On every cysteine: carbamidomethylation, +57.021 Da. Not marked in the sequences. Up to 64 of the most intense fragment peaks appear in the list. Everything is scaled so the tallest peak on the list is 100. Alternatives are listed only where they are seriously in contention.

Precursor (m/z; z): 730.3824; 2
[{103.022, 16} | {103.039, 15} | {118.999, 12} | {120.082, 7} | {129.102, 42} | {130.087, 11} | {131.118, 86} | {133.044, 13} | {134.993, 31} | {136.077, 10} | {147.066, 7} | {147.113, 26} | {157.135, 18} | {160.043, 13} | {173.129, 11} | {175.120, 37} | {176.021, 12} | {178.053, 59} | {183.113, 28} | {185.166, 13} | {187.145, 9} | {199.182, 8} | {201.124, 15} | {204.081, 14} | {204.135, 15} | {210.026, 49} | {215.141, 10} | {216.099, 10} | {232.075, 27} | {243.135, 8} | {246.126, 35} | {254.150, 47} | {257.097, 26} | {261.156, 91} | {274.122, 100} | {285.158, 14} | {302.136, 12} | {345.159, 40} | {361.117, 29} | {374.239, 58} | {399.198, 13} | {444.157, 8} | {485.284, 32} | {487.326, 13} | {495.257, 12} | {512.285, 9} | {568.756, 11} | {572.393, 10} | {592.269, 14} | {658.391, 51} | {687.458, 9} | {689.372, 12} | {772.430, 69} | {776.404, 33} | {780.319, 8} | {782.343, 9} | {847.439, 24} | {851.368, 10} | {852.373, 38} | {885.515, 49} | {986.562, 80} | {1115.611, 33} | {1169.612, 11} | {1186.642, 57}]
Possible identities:
  LCAETLNGNIIGGK (very strong)
Modifications: only the fixed ones
Backbone bonds with an ion: 11 of 13
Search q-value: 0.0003
Protein: Pre-rRNA-processing protein ESF2 (ESF2, P53743)
Protein positions: 182-195
Order taken from the database: L1-C2, G8-N9
Labelled peaks: 274.12 b2; 261.16 y3; 986.56 y10; 772.43 y8; 374.24 y4; 1186.64 y12; 658.39 y7; 885.52 y9; 129.10 y1-H2O; 345.16 b3; 246.13 a2; 1115.61 y11; 361.12 CAE internal; 232.08 CA internal; 147.11 y1; 204.14 y2; 204.08 CA-CO internal; 285.16 LNG internal; 399.20 LNGN internal; 487.33 y5; 133.04 imm C(cam); 302.14 AET internal; 130.09 y1-NH3; 1169.61 y12-NH3; 215.14 TL internal; 187.15 TL-CO internal

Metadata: Species in the dataset: Chlamydomonas reinhardtii and Saccharomyces cerevisiae. The sample: material: cell lysate; medium: full medium with 2% glucose; extract: GFP-Trap co-immunoprecipitation, on-bead tryptic digest. Peptides were produced with trypsin as the protease. Recorded on Q Exactive HF. Where isotope peaks gave a fragment's charge, it was converted to its singly charged m/z.